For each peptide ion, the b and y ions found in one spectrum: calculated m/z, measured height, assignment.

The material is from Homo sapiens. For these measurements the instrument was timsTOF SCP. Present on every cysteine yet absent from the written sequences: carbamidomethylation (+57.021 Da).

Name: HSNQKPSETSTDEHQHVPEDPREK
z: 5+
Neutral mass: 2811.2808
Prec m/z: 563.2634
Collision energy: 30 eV
Peak m/z  I  Ion
265.16  446  y_4(2+)
339.14  731  b_3
435.72  901  y_7(2+)
467.20  981  b_4
529.31  785  y_4
595.29  410  b_5
656.79  883  b_12(2+)
773.38  999  y_6
808.38  651  y_13(2+)
922.40  749  b_16(2+)

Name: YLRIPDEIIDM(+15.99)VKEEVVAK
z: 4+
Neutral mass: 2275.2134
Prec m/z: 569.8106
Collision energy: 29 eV
Peak m/z  I  Ion
433.26  882  b_3
546.34  666  b_4
582.30  999  y_10(2+)
674.37  158  y_6
758.42  300  b_6
759.91  682  y_13(2+)
802.47  391  y_7
887.46  216  b_7

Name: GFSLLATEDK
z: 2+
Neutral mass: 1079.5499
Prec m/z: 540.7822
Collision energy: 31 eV
Peak m/z  I  Ion
262.14  168  y_2
292.13  244  b_3
391.18  131  y_3
405.21  22  b_4
492.23  589  y_4
563.27  999  y_5
676.35  933  y_6
789.44  607  y_7
876.47  638  y_8

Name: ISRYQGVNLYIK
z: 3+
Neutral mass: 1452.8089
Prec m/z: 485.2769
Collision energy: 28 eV
Peak m/z  I  Ion
260.20  489  y_2
357.22  999  b_3
403.74  817  y_7(2+)
423.26  598  y_3
459.74  948  b_8(2+)
520.29  890  b_4
648.35  328  b_5
650.39  787  y_5
670.87  642  y_11(2+)
705.37  569  b_6
749.46  678  y_6
804.44  635  b_7
806.48  481  y_7
918.48  649  b_8
1194.63  554  b_10

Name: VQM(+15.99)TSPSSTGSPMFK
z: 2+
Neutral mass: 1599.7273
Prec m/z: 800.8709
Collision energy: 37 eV
Peak m/z  I  Ion
375.17  956  b_3
476.22  817  b_4
522.27  999  y_4
563.25  967  b_5
609.31  591  y_5
854.41  473  y_8
941.44  548  y_9
1125.52  473  y_11
1226.57  236  y_12

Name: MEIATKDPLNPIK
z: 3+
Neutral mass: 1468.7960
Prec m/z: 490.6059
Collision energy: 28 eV
Peak m/z  I  Ion
261.09  307  b_2
341.22  102  y_6(2+)
357.25  341  y_3
374.17  211  b_3
443.72  443  b_8(2+)
445.21  290  b_4
462.78  406  y_8(2+)
471.29  436  y_4
513.30  307  y_9(2+)
548.82  999  y_10(2+)
557.28  375  b_10(2+)
584.38  181  y_5
605.36  600  y_11(2+)
669.89  355  y_12(2+)
681.43  317  y_6
789.38  102  b_7
796.46  416  y_7
886.43  164  b_8
924.55  225  y_8
999.52  102  b_9
1025.60  273  y_9
1096.64  283  y_10

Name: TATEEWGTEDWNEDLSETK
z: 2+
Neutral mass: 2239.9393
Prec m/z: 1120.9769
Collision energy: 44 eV
Peak m/z  I  Ion
274.14  666  b_3
377.20  829  y_3
464.24  999  y_4
532.22  442  b_5
577.32  496  y_5
692.35  584  y_6
718.30  442  b_6
775.33  272  b_7
821.39  347  y_7
876.37  380  b_8
935.43  449  y_8
1005.42  333  b_9
1120.44  401  b_10
1121.51  415  y_9
1236.54  272  y_10
1365.58  313  y_11
1523.65  61  y_13

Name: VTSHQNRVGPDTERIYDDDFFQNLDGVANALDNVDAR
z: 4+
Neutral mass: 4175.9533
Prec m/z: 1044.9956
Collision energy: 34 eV
Peak m/z  I  Ion
529.76  704  y_10(2+)
574.29  654  y_5
607.81  999  y_12(2+)
689.32  518  y_6
802.41  733  y_7
873.44  481  y_8
1042.49  970  b_18(2+)
1058.52  582  y_10

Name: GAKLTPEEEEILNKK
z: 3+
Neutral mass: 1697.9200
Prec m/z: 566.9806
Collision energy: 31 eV
Peak m/z  I  Ion
257.16  294  b_3
275.21  200  y_2
284.68  258  b_6(2+)
349.20  256  b_7(2+)
370.24  254  b_4
389.25  245  y_3
437.26  236  y_7(2+)
471.29  999  b_5
478.24  236  b_9(2+)
501.78  171  y_8(2+)
502.33  472  y_4
542.76  220  b_10(2+)
566.30  216  y_9(2+)
568.35  96  b_6
599.30  20  b_11(2+)
614.82  440  y_10(2+)
615.42  525  y_5
665.35  216  y_11(2+)
697.39  512  b_7
721.89  327  y_12(2+)
744.46  445  y_6
785.94  174  y_13(2+)
826.43  396  b_8
873.50  127  y_7
955.47  125  b_9
1002.55  96  y_8
1084.52  182  b_10
1131.59  107  y_9

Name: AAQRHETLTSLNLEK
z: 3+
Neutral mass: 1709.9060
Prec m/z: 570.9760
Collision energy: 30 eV
Peak m/z  I  Ion
352.20  999  y_6(2+)
397.70  741  b_7(2+)
503.28  604  y_4
548.28  781  b_10(2+)
564.30  717  b_5
574.31  193  y_10(2+)
616.37  362  y_5
661.84  161  b_12(2+)
693.34  588  b_6
703.40  266  y_6
804.45  669  y_7
820.44  516  y_14(2+)
907.47  838  b_8
917.53  298  y_8

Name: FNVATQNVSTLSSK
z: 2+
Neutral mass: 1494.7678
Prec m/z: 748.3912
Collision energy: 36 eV
Peak m/z  I  Ion
262.12  921  b_2
361.19  999  b_3
661.33  594  b_6
775.37  577  b_7
874.44  405  b_8

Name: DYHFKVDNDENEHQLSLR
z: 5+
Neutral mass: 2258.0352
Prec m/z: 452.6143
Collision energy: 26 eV
Peak m/z  I  Ion
375.24  622  y_3
416.16  767  b_3
441.74  681  y_7(2+)
453.21  635  b_7(2+)
488.32  179  y_4
498.76  999  y_8(2+)
563.22  470  b_4
567.75  860  b_9(2+)
616.38  404  y_5
735.33  165  y_12(2+)
753.44  542  y_6
790.39  324  b_6

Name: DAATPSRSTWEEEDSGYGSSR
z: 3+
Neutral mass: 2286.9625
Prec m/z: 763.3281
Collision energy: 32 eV
Peak m/z  I  Ion
359.16  902  b_4
601.78  345  b_11(2+)
626.29  911  y_6
713.32  513  y_7
786.37  813  b_8
788.33  672  b_14(2+)
828.35  451  y_8
831.85  681  b_15(2+)
941.89  619  b_17(2+)
965.41  557  y_17(2+)
970.40  504  b_18(2+)
1015.94  999  y_18(2+)
1051.46  407  y_19(2+)
1331.59  212  b_12

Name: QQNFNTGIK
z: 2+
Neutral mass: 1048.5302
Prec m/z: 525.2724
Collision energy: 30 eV
Peak m/z  I  Ion
260.20  471  y_2
317.22  476  y_3
418.27  537  y_4
518.24  316  b_4
532.31  923  y_5
679.38  316  y_6
793.42  999  y_7
921.48  273  y_8